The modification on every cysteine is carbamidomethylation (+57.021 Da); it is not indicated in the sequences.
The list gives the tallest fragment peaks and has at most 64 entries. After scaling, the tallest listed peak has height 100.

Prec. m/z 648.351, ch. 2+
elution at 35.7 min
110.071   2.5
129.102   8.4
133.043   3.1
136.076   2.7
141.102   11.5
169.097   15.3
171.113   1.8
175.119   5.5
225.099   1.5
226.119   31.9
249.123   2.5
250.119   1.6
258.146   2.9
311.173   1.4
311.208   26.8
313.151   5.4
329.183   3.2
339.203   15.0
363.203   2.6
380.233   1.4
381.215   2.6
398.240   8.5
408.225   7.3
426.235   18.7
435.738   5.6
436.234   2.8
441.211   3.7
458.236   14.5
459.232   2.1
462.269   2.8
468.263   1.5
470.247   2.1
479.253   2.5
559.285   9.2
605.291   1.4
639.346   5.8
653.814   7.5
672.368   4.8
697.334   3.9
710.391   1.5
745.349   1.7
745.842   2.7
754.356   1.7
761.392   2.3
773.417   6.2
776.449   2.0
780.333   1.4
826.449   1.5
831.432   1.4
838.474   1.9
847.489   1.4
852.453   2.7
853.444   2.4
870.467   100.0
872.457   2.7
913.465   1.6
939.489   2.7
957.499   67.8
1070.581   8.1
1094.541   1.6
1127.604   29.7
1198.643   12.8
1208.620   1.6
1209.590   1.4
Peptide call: PAGLSPTLTPGER - near certain, 99%
Modified residues: none
Monoisotopic mass: 1294.6881 Da
Bond coverage: 10 of 12
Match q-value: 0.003
Source protein: Transcription cofactor vestigial-like protein 4 (VGLL4, Q14135)
Protein positions: 145-157
Neutral mass: 1294.687 Da
Explained peaks:
110.071   2.5 [?]
129.102   8.4 [?]
133.043   3.1 [?]
136.076   2.7 [?]
141.102   11.5 [a2]
169.097   15.3 [b2]
171.113   1.8 [internal-GL]
175.119   5.5 [y1]
225.099   1.5 [?]
226.119   31.9 [b3]
249.123   2.5 [?]
250.119   1.6 [?]
258.146   2.9 [internal-GLS]
311.173   1.4 [?]
311.208   26.8 [a4]
313.151   5.4 [?]
329.183   3.2 [internal-AGLS]
339.203   15.0 [b4]
363.203   2.6 [?]
380.233   1.4 [?]
381.215   2.6 [?]
398.240   8.5 [a5]
408.225   7.3 [b5-H2O]
426.235   18.7 [b5]
435.738   5.6 [y8²⁺]
436.234   2.8 [?]
441.211   3.7 [y4-NH3]
458.236   14.5 [y4]
459.232   2.1 [?]
462.269   2.8 [?]
468.263   1.5 [?]
470.247   2.1 [y9-H2O²⁺]
479.253   2.5 [y9²⁺]
559.285   9.2 [y5]
605.291   1.4 [?]
639.346   5.8 [p-H2O²⁺]
653.814   7.5 [?]
672.368   4.8 [y6]
697.334   3.9 [?]
710.391   1.5 [?]
745.349   1.7 [?]
745.842   2.7 [?]
754.356   1.7 [?]
761.392   2.3 [?]
773.417   6.2 [y7]
776.449   2.0 [?]
780.333   1.4 [?]
826.449   1.5 [?]
831.432   1.4 [?]
838.474   1.9 [b9]
847.489   1.4 [?]
852.453   2.7 [y8-H2O]
853.444   2.4 [y8-NH3]
870.467   100.0 [y8]
872.457   2.7 [?]
913.465   1.6 [?]
939.489   2.7 [y9-H2O]
957.499   67.8 [y9]
1070.581   8.1 [y10]
1094.541   1.6 [?]
1127.604   29.7 [y11]
1198.643   12.8 [y12]
1208.620   1.6 [?]
1209.590   1.4 [?]

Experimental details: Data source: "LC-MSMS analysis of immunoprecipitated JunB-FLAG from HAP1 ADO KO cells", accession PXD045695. The material is from Homo sapiens. The study asks whether N-terminal cysteine proteins are acetylated by NatA or oxidised by the oxygen-sensing enzyme ADO. Here, FLAG-tagged JunB was immunoprecipitated from ADO knockout HAP1 cells treated with control siRNA or siRNA against NAA10 or NAA20, with two biological replicates each. The JunB N-terminal acetylation status was then determined by LC-MS/MS. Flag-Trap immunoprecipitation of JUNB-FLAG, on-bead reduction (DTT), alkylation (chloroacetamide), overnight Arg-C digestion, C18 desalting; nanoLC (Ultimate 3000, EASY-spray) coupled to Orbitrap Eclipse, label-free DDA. Data were collected with HCD fragmentation on Orbitrap Eclipse.